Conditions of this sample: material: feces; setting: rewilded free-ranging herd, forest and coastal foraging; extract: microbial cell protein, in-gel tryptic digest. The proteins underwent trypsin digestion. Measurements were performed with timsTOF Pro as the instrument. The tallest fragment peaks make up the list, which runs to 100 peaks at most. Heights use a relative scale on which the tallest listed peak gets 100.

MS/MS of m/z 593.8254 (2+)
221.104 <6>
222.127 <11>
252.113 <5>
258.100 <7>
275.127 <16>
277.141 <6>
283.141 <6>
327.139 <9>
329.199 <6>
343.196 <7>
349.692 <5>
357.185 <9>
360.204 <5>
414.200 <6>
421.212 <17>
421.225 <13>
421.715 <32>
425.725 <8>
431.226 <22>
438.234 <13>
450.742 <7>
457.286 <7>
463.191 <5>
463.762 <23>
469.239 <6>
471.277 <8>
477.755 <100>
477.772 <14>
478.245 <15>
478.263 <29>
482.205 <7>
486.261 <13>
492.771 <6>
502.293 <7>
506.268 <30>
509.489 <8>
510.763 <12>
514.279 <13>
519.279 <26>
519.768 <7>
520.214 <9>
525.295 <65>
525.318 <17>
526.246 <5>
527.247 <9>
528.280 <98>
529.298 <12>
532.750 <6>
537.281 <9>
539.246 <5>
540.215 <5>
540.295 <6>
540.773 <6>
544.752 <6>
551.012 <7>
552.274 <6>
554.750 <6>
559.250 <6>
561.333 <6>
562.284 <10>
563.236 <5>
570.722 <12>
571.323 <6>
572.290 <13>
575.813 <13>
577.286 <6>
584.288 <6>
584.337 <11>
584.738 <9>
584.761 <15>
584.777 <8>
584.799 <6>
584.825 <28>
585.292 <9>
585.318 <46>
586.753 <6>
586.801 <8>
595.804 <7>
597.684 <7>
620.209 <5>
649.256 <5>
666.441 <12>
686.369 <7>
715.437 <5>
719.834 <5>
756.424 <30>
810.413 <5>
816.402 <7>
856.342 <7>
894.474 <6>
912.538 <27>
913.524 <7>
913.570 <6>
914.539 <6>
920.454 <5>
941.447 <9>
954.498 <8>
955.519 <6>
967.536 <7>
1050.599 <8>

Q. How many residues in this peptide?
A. Its length is 10 residues.

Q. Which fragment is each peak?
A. b2 275.13; internal-PGQ 283.14; internal-QIT 343.20; b6^2 357.19; b3-NH3 414.20; b7^2 421.21; b3 431.23; b8-NH3^2 469.24; b8^2 477.76; b9-H2O^2 519.28; b9-NH3^2 519.77; y9^2 525.30; b4 528.28; y5-H2O 584.34; parent-H2O^2 584.83; parent-NH3^2 585.32; y7 756.42; b8 954.50

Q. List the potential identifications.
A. {"HHRPGQQITL": 0.99}

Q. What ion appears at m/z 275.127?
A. The peak at m/z 275.127 is the ion b2, which here means the first 2 residues (HH), charge 1+.

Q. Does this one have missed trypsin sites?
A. Zero.

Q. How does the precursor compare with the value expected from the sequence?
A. The expected m/z is 593.8256, making the error -0.4 ppm.

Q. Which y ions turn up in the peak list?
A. y7 and y9.